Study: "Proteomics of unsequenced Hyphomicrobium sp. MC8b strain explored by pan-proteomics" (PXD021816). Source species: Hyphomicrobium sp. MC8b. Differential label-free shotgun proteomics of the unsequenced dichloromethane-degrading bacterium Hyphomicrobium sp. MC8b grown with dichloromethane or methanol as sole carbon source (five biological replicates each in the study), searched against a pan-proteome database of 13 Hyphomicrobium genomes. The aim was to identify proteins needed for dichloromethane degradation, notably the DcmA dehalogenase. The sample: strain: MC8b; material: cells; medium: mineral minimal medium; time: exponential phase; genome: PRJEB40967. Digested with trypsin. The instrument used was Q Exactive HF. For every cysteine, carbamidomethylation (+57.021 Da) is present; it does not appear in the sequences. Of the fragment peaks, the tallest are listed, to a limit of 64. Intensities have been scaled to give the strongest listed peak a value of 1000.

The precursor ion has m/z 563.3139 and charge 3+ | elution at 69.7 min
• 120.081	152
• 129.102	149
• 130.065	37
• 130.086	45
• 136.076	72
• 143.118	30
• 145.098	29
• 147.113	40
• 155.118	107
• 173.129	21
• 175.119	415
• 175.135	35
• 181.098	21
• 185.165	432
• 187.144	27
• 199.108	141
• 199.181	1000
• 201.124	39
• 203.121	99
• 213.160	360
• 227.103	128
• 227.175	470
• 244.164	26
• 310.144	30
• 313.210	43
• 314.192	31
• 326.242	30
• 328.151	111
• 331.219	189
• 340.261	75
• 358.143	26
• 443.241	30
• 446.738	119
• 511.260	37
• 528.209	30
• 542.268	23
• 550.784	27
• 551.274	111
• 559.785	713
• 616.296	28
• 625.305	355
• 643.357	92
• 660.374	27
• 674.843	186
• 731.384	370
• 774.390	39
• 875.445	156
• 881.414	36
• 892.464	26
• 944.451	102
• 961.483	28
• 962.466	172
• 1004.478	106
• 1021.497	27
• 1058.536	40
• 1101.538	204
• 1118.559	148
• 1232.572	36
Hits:
1. LILVMPETMSIERR | low
2. LILVMPETMSLERR | low
Matched peaks (first sequence):
- a2, 199.181
- y9++, 559.785
- b2, 227.175
- int(LV-CO), 185.165
- y1, 175.119
- y12++, 731.384
- int(LV), 213.160
- y10++, 625.305
- y9-NH3, 1101.538
- y2, 331.219
- y11++, 674.843
- y7-NH3, 875.445
- y9, 1118.559
- int(PE-CO), 199.108
- int(PE), 227.103
- y7++, 446.738
- int(PET), 328.151
- y9-NH3++, 551.274
- y8-NH3, 1004.478
- y5-NH3, 643.357
- b3, 340.261
- y2-H2O, 313.210
- int(SI), 201.124
- y6-NH3, 774.390
- y8++, 511.260
- y10-NH3, 1232.572
- y2-NH3, 314.192
- y3-NH3, 443.241
- int(ILV), 326.242
- y10-H2O++, 616.296
- y5, 660.374
- y9-H2O++, 550.784
- y8, 1021.497
- y7, 892.464
- int(MPE), 358.143
- int(SI-CO), 173.129